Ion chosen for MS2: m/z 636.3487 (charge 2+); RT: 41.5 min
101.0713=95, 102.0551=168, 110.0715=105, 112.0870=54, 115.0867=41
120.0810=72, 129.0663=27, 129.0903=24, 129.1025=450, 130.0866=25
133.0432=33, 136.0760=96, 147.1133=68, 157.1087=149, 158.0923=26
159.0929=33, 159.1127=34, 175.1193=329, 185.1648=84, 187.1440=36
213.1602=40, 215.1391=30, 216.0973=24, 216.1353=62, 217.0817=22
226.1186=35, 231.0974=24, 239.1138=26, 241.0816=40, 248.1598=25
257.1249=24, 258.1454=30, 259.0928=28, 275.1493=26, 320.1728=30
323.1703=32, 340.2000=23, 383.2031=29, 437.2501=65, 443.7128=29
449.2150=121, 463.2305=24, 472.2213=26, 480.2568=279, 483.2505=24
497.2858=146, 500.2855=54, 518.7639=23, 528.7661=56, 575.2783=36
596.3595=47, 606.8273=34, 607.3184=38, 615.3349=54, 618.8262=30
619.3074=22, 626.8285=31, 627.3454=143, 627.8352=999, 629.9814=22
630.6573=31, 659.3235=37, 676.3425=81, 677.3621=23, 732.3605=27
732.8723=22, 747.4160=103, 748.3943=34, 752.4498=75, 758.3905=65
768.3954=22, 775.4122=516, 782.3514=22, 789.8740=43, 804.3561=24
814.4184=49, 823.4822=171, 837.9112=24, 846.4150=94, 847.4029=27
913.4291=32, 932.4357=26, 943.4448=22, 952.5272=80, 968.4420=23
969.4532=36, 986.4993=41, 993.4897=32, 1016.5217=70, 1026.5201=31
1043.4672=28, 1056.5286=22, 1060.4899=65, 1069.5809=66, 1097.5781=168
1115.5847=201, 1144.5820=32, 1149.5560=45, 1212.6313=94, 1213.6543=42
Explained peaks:
* 175.1193 = y1
* 497.2858 = y5
* 596.3595 = y6
* 752.4498 = y8
* 823.4822 = y9
* 952.5272 = y10
* 1115.5847 = y11
* 320.1728 = b2
* 449.2150 = b3
* 676.3425 = b6
* 775.4122 = b7
* 1097.5781 = b11
* 157.1087 = y1-H2O
* 158.0923 = y1-NH3
* 383.2031 = y4-NH3
* 480.2568 = y5-NH3
* 659.3235 = b6-NH3
* 758.3905 = b7-NH3
* 747.4160 = a7
* 1069.5809 = a11
* 627.3454 = precursor-H2O 2+
* 627.8352 = precursor-NH3 2+
* 101.0713 = AG-CO internal
* 129.0663 = AG internal
* 226.1186 = PGA internal
* 323.1703 = PPGA internal
* 102.0551 = Imm-E
* 112.0870 = Imm-R-NH3
* 136.0760 = Imm-Y
Matches:
#1 RYEAGVVPPGAR, 99%
Theoretical neutral mass: 1270.6782 Da
Mass error: +3.6 ppm
Matched intensity: 59%
Bond coverage: 7 of 11
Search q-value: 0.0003
Order not fixed by the main ion series: G5-V6, P8-A11

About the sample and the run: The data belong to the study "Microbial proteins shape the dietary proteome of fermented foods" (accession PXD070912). Experimental condition: material: tempeh; extract: SDS lysate, S-Trap tryptic peptides. The sample was digested using trypsin. Mass spectrometer: Orbitrap Exploris 480. Fragmentation method: HCD.